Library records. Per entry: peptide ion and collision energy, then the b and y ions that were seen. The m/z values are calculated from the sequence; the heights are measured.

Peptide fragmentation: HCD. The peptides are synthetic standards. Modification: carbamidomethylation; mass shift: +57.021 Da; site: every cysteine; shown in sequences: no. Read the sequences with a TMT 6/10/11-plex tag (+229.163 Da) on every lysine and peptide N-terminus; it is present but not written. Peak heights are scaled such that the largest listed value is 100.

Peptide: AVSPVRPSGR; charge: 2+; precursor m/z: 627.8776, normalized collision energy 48
	175.119|28 = y1
	232.140|6 = y2
	301.207|100 = b1
	319.172|4 = y3
	336.201|61 = y6 2+
	400.276|61 = b2
	416.225|43 = y4
	420.269|10 = b6 2+
	428.243|3 = y8 2+
	487.308|87 = b3
	512.311|3 = b8 2+
	540.822|3 = b9 2+
	584.361|4 = b4
	683.429|17 = b5
	768.448|4 = y7

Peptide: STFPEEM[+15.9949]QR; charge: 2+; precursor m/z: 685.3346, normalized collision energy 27
	175.119|54 = y1
	303.178|13 = y2
	317.202|48 = b1
	418.250|34 = b2
	450.213|38 = y3
	565.318|100 = b3
	579.255|54 = y4
	791.414|54 = b5
	805.351|44 = y6
	920.456|47 = b6
	952.419|14 = y7
	1053.467|16 = y8
	1067.492|12 = b7
	1195.550|13 = b8

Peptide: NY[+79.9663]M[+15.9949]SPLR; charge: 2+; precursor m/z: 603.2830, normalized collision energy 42
	175.119|100 = y1
	288.203|5 = y2
	344.213|31 = b1
	385.256|49 = y3
	472.288|18 = y4
	587.243|26 = b2
	734.278|3 = b3
	821.310|5 = b4
	1031.447|1 = b6